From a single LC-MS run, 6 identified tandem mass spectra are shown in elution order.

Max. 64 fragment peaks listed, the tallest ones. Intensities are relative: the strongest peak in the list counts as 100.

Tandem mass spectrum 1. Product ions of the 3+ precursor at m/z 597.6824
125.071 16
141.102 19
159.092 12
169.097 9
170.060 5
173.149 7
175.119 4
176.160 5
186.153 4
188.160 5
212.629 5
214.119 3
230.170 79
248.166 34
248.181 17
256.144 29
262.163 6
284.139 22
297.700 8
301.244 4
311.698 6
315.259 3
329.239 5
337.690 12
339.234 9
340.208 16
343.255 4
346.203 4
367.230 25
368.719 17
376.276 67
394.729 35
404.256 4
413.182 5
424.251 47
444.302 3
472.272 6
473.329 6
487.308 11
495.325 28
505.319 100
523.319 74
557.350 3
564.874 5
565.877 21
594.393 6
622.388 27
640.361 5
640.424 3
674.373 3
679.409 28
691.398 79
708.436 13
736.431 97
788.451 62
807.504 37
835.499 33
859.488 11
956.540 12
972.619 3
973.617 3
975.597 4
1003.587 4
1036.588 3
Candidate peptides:
#1 (+229.16)-HGVVGGVPAPWEK(+229.16) (confidence 99%)
Chemical formula: C78[13C]8H133N19[15N]2O20
Source protein: Glutamate receptor ionotropic, NMDA 2B (Grin2b, Q00960)
Order not shown by the fragments: none
Fragment annotation:
int PA-28	141.102
W immonium	159.092
int PA	169.097
b2(2+)	212.629
int VGG	214.119
cleaved tag	230.170
int PW-28	256.144
b3(2+)	262.163
int PW	284.139
b4(2+)	311.698
y3-17(2+)	337.690
a1	339.234
b5(2+)	340.208
y3(2+)	346.203
b1	367.230
b6(2+)	368.719
y1	376.276
y4(2+)	394.729
int PWE	413.182
b2	424.251
y2-18	487.308
a3	495.325
y2	505.319
b3	523.319
a4	594.393
b4	622.388
y3-17	674.373
b5	679.409
y3	691.398
a6	708.436
b6	736.431
y4	788.451
a7	807.504
b7	835.499
y5	859.488
y6	956.540
a9	975.597
b9	1003.587

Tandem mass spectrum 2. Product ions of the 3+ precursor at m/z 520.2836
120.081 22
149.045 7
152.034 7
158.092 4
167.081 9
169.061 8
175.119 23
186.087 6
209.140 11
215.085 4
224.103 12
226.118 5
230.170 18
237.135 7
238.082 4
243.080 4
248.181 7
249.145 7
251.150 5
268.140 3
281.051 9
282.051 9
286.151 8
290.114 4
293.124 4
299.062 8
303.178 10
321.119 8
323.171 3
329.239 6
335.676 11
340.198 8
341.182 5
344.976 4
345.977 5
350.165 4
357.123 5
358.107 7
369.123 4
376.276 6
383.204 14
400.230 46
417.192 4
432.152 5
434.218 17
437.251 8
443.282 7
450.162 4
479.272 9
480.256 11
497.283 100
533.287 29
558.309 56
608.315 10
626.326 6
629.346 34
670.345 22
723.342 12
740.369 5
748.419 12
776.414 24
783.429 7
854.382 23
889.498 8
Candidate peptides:
#1 (+229.16)-VNDAFLHVMQR (confidence 99%)
Chemical formula: C66[13C]4H112N19[15N]O18S
Order not shown by the fragments: none
Fragment annotation:
F immonium	120.081
y1-17	158.092
y1	175.119
cleaved tag	230.170
y2-17	286.151
y2	303.178
b1	329.239
y5(2+)	335.676
y3-17	417.192
y3	434.218
b2	443.282
y4	533.287
b3	558.309
b4	629.346
y5	670.345
a5	748.419
b5	776.414
y6	783.429
b6	889.498

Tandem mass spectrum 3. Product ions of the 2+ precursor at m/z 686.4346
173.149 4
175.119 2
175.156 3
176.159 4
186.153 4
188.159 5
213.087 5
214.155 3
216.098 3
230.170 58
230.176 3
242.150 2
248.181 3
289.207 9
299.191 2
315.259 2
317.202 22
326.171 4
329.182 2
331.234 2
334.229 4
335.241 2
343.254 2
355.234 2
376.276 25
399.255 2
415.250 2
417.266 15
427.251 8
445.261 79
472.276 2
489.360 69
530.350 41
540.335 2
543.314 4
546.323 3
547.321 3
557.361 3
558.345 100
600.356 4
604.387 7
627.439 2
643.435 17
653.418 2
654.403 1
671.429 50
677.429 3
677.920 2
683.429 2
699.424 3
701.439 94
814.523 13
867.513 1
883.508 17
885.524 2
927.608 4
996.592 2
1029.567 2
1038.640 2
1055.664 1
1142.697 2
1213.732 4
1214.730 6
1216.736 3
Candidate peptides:
#1 (+229.16)-SQLIPDLK(+229.16) (confidence 99%)
Chemical formula: C57[13C]8H112N12[15N]2O17
Order not shown by the fragments: none
Fragment annotation:
int PD	213.087
int QL-28	214.155
cleaved tag	230.170
int QL	242.150
a1	289.207
b1	317.202
int IPD	326.171
int QLI	355.234
y1	376.276
y5-17(2+)	399.255
a2	417.266
b2-18	427.251
b2	445.261
y2	489.360
a3	530.350
b3-18	540.335
b3	558.345
y3	604.387
a4	643.435
b4-18	653.418
b4-17	654.403
b4	671.429
prec-18(2+)	677.429
prec-17(2+)	677.920
y4-18	683.429
y4	701.439
y5	814.523
b6	883.508
y6	927.608
b7	996.592
y7-17	1038.640
y7	1055.664

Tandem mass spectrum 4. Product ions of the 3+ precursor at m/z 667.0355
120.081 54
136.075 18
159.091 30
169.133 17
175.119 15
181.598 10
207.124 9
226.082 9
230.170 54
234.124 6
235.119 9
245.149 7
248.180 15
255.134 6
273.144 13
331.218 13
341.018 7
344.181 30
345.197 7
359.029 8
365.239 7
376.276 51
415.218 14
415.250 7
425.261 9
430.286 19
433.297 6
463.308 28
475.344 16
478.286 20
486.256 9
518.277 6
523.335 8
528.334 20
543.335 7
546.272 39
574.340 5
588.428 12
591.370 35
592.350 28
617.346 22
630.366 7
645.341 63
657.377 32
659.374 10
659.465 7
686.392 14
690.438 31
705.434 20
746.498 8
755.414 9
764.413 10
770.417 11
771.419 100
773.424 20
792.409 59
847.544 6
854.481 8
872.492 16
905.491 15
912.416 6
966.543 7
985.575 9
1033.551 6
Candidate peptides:
#1 (+229.16)-DSNVFIQNFLESK(+229.16) (confidence 99%)
Chemical formula: C85[13C]8H145N19[15N]2O27
Source protein: SLIT and NTRK-like family, member 4 (Slitrk4, A0A8I6AET5)
Order not shown by the fragments: S2-N3, N8-F9
Fragment annotation:
F immonium	120.081
cleaved tag	230.170
b1	345.197
y1	376.276
y2	463.308
a3	518.277
b3	546.272
y3-18	574.340
y3	592.350
a4	617.346
b4	645.341
y4	705.434
a5	764.413
b5	792.409
b6	905.491
y6	966.543
b7	1033.551

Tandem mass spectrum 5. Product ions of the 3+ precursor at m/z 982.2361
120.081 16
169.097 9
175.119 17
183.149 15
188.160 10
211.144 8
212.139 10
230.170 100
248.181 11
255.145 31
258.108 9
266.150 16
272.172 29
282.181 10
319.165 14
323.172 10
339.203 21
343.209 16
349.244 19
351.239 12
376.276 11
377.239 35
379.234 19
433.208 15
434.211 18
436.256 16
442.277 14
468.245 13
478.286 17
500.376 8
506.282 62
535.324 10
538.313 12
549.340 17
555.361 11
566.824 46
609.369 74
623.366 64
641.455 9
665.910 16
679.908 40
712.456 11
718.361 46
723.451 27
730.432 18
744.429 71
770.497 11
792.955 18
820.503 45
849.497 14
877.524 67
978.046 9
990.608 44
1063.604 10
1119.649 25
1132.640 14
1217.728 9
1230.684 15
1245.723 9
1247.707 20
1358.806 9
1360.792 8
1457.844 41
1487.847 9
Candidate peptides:
#1 (+229.16)-FEPDK(+229.16)GILEPLQELGPPALVAPR (confidence 99%)
Chemical formula: C131[13C]8H224N30[15N]2O37
Source protein: Leucine-rich repeat LGI family, member 4 (Lgi4, F7FDT1)
Order not shown by the fragments: P3-D4, P17-A18
Fragment annotation:
F immonium	120.081
int PA	169.097
y1	175.119
int PL-28	183.149
int PL	211.144
cleaved tag	230.170
y2-17	255.145
int QE	258.108
int PPA	266.150
y2	272.172
int PAL	282.181
int GPPA	323.172
int PLQ	339.203
y3	343.209
a1	349.244
b1	377.239
int PPAL	379.234
y4	442.277
int EPLQ	468.245
a2	478.286
b2	506.282
b5(2+)	538.313
int PPALVA	549.340
y5	555.361
b6(2+)	566.824
y6-17	609.369
b7(2+)	623.366
int K(+229.16)GIL	641.455
b8(2+)	679.908
b4	718.361
y7	723.451
b9(2+)	744.429
b10(2+)	792.955
y8	820.503
b11(2+)	849.497
y9	877.524
b13(2+)	978.046
y10	990.608
y11	1119.649
b6	1132.640
a7	1217.728
y12-17	1230.684
b7	1245.723
y12	1247.707
b8	1358.806
y13	1360.792
y14	1457.844
b9	1487.847

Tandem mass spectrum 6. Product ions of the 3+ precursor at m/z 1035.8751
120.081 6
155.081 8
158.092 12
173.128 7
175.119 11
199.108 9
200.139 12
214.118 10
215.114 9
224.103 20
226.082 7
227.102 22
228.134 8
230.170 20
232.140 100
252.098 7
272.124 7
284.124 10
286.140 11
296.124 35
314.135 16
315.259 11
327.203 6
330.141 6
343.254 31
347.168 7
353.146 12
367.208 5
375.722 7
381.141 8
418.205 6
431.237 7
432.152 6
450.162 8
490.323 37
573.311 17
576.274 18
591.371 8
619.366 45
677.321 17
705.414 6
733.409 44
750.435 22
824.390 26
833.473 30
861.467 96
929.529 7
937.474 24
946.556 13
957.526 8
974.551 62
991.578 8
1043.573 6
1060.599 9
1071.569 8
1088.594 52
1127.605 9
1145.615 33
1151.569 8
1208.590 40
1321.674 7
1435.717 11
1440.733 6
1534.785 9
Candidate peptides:
#1 (+229.16)-LFENQLNGPESIVNIGDVLFTGTADGR (confidence 99%)
Chemical formula: C134[13C]4H218N35[15N]O45
Order not shown by the fragments: P9-I12, D17-V18, G22-T23
Fragment annotation:
F immonium	120.081
int GP	155.081
y1-17	158.092
y1	175.119
int PE-28	199.108
int LN-28	200.139
int VN	214.118
y2-17	215.114
int PE	227.102
int LN	228.134
cleaved tag	230.170
y2	232.140
int GDV	272.124
int GPE	284.124
int IGD	286.140
int PES-18	296.124
int PES	314.135
a1	315.259
int IVN	327.203
y3-17	330.141
b1	343.254
y3	347.168
y4	418.205
b2	490.323
y6	576.274
a3	591.371
b3	619.366
y7	677.321
a4	705.414
b4	733.409
y8	824.390
a5	833.473
b5	861.467
y9	937.474
a6	946.556
b6-17	957.526
b6	974.551
a7	1060.599
b7-17	1071.569
b7	1088.594
b8-18	1127.605
b8	1145.615
y11	1151.569
y12	1208.590
y13	1321.674
y14	1435.717
b11-18	1440.733
y15	1534.785

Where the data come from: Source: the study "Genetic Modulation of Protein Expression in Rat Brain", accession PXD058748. The biological material was derived from Rattus norvegicus. Brain proteomes of two parental rat strains and 29 HXB/BXH recombinant inbred strains were profiled by TMT-based proteomics to map genetic regulation of protein expression. Runs are fractions of pooled TMT-labelled samples, so individual strains are mixed within each run. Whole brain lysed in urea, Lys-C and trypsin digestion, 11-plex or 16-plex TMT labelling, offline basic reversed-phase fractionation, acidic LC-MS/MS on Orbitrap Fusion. Enzyme: trypsin. These are HCD spectra acquired on Orbitrap Fusion.